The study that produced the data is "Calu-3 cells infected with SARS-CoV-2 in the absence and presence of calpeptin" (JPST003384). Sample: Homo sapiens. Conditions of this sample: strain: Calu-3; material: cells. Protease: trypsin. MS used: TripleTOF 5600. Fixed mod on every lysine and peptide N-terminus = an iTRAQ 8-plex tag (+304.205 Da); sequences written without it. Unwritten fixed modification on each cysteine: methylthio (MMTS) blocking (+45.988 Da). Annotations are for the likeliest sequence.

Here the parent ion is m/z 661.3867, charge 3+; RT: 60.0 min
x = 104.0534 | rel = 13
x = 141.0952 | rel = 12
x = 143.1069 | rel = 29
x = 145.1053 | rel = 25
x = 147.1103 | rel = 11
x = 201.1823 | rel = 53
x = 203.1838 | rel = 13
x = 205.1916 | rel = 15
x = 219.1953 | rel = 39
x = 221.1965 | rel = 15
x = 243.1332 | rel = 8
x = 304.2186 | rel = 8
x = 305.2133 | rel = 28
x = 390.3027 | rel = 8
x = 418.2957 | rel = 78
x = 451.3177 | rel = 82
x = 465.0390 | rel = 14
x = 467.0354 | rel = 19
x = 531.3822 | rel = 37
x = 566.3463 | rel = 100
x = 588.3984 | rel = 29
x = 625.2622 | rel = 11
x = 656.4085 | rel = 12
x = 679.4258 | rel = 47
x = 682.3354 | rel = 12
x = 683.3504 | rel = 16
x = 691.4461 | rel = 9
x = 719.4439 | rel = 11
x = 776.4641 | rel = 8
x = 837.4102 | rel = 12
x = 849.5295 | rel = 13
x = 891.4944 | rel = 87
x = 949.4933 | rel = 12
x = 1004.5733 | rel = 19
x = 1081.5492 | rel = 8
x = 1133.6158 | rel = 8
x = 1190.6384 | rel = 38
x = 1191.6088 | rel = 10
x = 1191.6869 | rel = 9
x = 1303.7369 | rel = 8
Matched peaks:
451.3177 y(1) +K
566.3463 y(2) +D
679.4258 y(3) +I
849.5295 y(5) +GL
418.2957 b(1) +L
531.3822 b(2) +L
588.3984 b(3) +G
719.4439 b(4) +M
776.4641 b(5) +G
891.4944 b(6) +D
1004.5733 b(7) +I
1133.6158 b(8) +E
1190.6384 b(9) +G
1303.7369 b(10) +L
390.3027 a(1)
691.4461 a(4)
243.1332 int IE
104.0534 immonium M
305.2133 whole tag
Top hit: LLGMGDIEGLIDK
Reliability: 99%
Lower-ranked matches: nothing close
PTMs: only the fixed ones
Theoretical neutral mass: 1981.1379 Da
Intensity explained: 64%
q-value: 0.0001
Protein match: Signal recognition particle subunit SRP54 (SRP54, P61011)
Neutral mass: 1981.138 Da
Stretches of unproven order: none